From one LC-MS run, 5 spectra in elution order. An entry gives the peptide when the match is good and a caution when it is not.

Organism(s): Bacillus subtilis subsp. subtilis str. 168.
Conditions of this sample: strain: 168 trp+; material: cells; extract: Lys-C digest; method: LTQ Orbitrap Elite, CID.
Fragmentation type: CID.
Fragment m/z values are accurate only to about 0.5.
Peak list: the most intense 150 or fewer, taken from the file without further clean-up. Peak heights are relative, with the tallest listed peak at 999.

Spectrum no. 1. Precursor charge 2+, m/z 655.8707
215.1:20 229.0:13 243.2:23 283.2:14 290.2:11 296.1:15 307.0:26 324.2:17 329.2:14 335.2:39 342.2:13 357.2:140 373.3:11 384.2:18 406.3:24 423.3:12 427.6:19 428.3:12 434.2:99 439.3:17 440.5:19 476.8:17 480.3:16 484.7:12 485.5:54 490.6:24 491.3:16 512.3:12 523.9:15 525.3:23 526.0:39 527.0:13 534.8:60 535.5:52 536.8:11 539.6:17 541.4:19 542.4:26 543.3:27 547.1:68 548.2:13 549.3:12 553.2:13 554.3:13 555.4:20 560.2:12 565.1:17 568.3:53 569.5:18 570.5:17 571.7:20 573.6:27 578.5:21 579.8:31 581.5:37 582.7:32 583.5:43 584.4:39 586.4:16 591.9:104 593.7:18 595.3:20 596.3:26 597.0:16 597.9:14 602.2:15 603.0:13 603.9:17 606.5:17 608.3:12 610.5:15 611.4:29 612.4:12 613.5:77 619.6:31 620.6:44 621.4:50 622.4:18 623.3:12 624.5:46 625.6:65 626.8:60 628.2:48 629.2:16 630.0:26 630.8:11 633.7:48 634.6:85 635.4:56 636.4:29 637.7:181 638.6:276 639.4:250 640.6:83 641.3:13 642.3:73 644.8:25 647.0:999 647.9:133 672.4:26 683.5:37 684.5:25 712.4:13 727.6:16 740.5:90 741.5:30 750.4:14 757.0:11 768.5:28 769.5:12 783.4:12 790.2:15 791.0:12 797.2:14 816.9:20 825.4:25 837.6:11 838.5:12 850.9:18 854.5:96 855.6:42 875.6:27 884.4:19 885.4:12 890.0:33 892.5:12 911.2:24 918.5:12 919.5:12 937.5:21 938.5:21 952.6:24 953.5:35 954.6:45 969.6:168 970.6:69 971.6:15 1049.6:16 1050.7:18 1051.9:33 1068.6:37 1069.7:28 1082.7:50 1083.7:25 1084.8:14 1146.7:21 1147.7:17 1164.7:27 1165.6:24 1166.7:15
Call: ELVDNTPK[+57.0215]PLK [moderate]
Assigned peaks: y3+ 357.2; y4+ 542.4; y5+ 639.4; y6+ 740.5; y7+ 854.5; y8+ 969.6; y9+ 1068.6; b6+ 672.4; b8+ 954.6; y4-NH3+ 525.3; y5-H2O+ 621.4; b8-NH3+ 937.5; b10-H2O+ 1146.7; a5+ 543.3; p-H2O++ 647.0; y5-H2O+ M+1 622.4; y5+ M+1 640.6; y6+ M+1 741.5; y7+ M+1 855.6; y8+ M+1 970.6; y9+ M+1 1069.7; b10-H2O+ M+1 1147.7

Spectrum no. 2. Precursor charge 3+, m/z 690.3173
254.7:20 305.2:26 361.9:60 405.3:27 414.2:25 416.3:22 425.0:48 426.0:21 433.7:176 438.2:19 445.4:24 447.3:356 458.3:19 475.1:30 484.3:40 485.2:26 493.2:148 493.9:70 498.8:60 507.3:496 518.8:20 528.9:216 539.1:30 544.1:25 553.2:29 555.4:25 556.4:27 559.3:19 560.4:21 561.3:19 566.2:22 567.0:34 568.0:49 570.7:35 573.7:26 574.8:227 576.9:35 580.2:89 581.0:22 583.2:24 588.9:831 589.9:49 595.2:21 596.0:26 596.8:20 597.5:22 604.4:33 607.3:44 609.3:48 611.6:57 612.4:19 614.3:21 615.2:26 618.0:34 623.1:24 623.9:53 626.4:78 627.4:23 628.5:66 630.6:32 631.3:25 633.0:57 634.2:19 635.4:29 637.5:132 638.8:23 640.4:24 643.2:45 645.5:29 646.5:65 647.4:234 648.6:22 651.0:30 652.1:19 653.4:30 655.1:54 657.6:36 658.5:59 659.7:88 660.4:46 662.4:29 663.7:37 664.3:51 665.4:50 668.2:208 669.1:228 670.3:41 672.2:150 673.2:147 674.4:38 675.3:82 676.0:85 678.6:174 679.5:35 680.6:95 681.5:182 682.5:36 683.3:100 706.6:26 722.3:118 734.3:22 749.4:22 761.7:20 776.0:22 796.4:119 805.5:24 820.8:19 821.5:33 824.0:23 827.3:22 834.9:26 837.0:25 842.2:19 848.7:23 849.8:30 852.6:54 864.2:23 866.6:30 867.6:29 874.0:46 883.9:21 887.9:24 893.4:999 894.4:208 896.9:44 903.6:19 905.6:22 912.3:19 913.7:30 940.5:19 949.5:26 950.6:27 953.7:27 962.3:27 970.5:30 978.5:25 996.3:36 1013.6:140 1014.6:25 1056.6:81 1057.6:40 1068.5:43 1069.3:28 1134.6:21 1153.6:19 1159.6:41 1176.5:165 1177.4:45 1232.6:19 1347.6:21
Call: [+43.0058]-RNHGVDSGFYPLGSC[+57.0215]TMK [moderate]
Assigned peaks: y6+ 683.3; y7+ 796.4; y8+ 893.4; y8++ 447.3; y9+ 1056.6; y9++ 528.9; y12+ 1347.6; b5+ 607.3; b8++ 433.7; b9+ 1013.6; b9++ 507.3; b10+ 1176.5; b10++ 588.9; b11++ 637.5; b6+ or b13++ 722.3; y8+ M+1 894.4; b9+ M+1 1014.6; y9+ M+1 1057.6; b10+ M+1 1177.4

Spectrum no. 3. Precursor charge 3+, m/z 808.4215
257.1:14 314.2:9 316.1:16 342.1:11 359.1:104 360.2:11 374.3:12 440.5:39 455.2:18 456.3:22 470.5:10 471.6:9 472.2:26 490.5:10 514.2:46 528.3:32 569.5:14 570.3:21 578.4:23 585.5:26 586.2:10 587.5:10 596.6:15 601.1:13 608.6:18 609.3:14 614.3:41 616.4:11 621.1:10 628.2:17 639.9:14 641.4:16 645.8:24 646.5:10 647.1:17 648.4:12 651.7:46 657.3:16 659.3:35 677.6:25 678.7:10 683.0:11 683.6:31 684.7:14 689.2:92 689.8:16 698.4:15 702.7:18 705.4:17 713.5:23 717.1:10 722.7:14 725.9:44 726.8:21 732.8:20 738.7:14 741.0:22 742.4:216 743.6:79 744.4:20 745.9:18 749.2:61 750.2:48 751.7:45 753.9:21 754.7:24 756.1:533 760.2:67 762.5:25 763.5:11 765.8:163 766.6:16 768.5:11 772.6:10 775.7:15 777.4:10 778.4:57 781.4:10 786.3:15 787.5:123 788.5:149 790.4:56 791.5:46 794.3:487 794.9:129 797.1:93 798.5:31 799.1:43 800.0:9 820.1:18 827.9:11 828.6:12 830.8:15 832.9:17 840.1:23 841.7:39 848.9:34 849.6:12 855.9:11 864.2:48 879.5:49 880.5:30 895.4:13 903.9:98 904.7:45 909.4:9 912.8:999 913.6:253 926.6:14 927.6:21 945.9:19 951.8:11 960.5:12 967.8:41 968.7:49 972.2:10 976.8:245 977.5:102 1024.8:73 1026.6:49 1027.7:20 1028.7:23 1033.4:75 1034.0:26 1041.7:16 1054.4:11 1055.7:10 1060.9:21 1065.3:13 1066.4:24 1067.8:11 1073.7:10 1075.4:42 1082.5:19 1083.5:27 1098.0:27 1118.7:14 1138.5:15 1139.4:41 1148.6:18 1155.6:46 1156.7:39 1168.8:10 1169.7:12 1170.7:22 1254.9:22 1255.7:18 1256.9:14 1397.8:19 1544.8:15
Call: [+43.0058]-DAEIKPMVNQVEFHPRLTQK [moderate]
Assigned peaks: y6+ 742.4; y7+ 879.5; y8+ 1026.6; y9+ 1155.6; y10+ 1254.9; y12++ 749.2; y13++ 798.5; y14++ 864.2; y15++ 912.8; y16++ 976.8; y17++ 1033.4; y17+++ 689.2; y19+++ 756.1; b3+ 359.1; b4+ 472.2; b8+ 927.6; b10++ 585.5; b14++ 841.7; b19++ 1139.4; y15-H2O++ or y15-NH3++ 903.9; b3+ M+1 360.2; y6+ M+1 743.6; y7+ M+1 880.5; y8+ M+1 1027.7; y9+ M+1 1156.7; y10+ M+1 1255.7

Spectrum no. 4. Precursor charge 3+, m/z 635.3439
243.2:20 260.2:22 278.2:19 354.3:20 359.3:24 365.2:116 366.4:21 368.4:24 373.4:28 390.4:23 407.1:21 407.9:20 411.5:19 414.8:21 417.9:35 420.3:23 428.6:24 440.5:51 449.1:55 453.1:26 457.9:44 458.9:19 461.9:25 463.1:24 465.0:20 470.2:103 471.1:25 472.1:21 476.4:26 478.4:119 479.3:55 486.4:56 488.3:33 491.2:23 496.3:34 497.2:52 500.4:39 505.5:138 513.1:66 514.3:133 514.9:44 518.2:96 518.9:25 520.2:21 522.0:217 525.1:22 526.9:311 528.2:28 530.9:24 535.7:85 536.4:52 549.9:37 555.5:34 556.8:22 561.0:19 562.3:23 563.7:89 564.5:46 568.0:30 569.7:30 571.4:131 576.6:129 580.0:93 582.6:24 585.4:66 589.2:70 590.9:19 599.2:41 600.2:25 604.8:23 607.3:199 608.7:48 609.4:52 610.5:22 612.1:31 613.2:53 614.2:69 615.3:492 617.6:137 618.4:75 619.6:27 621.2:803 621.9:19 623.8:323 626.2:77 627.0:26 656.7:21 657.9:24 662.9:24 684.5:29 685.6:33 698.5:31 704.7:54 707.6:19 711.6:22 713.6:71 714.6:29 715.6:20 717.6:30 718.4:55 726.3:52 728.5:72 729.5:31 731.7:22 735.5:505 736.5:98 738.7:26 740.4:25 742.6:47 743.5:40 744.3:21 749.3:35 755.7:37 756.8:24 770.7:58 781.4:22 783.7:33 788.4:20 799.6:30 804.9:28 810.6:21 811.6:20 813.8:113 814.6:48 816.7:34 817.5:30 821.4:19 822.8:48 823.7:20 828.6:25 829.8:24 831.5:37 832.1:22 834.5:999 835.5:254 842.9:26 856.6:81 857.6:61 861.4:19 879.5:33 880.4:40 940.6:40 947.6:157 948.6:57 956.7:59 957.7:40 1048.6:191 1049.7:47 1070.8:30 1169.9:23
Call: [+43.0058]-AKKDELQTIVQELSMK [weak]; or AK[+43.0058]KDELQTIVQELSMK [very weak]; or AKK[+43.0058]DELQTIVQELSMK [very weak]
Localization is not certain.
Source protein: Chaperone protein DnaK (dnaK, P17820); Organism: Bacillus subtilis
Assigned peaks for the leading candidate: y3+ 365.2; y4+ 478.4; y5+ 607.3; y6+ 735.5; y7+ 834.5; y8+ 947.6; y9+ 1048.6; b2+ 243.2; b4+ 486.4; b5+ 615.3; b6+ 728.5; b7+ 856.6; b9++ 535.7; b13+++ 514.3; b14++ 813.8; y10-H2O++ 580.0; b9-H2O++ 526.9; b10-H2O++ 576.6; y3+ M+1 366.4; b6+ M+1 729.5; y6+ M+1 736.5; y7+ M+1 835.5; y8+ M+1 948.6; y9+ M+1 1049.7

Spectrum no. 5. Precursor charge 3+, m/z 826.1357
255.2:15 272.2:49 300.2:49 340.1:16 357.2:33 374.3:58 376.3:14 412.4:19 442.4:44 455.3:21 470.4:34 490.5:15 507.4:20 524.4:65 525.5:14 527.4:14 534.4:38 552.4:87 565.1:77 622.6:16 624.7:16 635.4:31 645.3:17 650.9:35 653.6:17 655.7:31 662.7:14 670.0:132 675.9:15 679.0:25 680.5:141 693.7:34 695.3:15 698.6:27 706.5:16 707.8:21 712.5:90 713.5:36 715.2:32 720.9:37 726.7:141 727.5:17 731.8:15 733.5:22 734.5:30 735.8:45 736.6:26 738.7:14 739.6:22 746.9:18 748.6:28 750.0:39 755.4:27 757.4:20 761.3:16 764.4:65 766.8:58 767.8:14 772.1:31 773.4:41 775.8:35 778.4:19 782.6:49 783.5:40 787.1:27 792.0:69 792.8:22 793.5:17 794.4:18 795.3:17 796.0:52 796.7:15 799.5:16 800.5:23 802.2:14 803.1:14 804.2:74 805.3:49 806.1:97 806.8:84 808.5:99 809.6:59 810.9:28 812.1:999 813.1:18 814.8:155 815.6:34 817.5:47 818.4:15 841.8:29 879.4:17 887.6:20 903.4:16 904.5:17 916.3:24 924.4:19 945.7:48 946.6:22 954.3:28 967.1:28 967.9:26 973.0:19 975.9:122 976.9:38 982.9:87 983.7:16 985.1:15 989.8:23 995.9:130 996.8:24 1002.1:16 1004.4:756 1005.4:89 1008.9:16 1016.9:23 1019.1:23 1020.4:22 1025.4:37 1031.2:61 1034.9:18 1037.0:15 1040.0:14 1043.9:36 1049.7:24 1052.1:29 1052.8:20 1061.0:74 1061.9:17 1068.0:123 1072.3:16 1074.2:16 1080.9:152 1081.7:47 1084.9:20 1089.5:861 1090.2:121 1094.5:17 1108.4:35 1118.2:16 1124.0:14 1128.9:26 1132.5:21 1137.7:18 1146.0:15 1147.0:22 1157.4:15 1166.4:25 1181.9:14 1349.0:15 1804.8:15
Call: WIGIGPK[+43.0058]VLILDEPTRGVDVGAK [moderate]
Assigned peaks: y4+ 374.3; y11++ 565.1; y13++ 679.0; y15++ 792.0; y18++ 975.9; y19++ 1004.4; y21++ 1089.5; b2+ 300.2; b4+ 470.4; b13++ 739.6; y19-NH3++ 995.9; a2+ 272.2; y19+++ or y13-H2O++ 670.0; y21+++ or y14-H2O++ 726.7